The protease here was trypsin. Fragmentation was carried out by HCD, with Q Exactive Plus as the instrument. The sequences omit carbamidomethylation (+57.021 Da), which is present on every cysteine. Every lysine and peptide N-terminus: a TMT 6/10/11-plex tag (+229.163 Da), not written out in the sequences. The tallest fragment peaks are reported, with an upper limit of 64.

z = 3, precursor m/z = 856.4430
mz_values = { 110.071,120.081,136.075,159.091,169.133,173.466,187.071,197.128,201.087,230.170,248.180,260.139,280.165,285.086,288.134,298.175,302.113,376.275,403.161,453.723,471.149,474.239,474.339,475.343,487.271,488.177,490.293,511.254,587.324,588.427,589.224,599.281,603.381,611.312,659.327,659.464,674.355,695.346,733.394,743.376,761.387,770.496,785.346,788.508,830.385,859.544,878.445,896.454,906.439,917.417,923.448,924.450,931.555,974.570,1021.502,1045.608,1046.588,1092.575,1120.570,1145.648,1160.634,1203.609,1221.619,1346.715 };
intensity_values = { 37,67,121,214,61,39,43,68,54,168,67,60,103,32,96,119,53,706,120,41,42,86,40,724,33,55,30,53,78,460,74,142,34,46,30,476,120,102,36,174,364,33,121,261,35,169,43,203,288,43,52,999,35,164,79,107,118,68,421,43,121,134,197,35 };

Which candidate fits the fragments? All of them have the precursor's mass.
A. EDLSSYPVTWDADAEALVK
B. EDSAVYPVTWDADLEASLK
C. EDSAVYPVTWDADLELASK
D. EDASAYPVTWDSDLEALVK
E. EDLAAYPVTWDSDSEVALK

A, which is EDLSSYPVTWDADAEALVK.

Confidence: near certain, 99%
Identified fragments: 136.075 [imm Y]; 159.091 [imm W]; 169.133 [internal PV-CO]; 187.071 [internal DA]; 197.128 [internal PV]; 201.087 [internal AE]; 230.170 [intact tag]; 260.139 [internal TW-CO]; 280.165 [internal PVT-H2O]; 288.134 [internal TW]; 298.175 [internal PVT]; 302.113 [internal WD]; 376.275 [y1]; 403.161 [internal TWD]; 474.239 [b2]; 475.343 [y2]; 488.177 [internal WDAD]; 587.324 [b3]; 588.427 [y3]; 599.281 [internal PVTWD]; 659.464 [y4]; 674.355 [b4]; 733.394 [a5]; 743.376 [b5-H2O]; 761.387 [b5]; 770.496 [y5-H2O]; 788.508 [y5]; 859.544 [y6]; 896.454 [a6]; 906.439 [b6-H2O]; 924.450 [b6]; 974.570 [y7]; 1021.502 [b7]; 1045.608 [y8]; 1092.575 [a8]; 1120.570 [b8]; 1160.634 [y9]; 1203.609 [b9-H2O]; 1221.619 [b9]; 1346.715 [y10]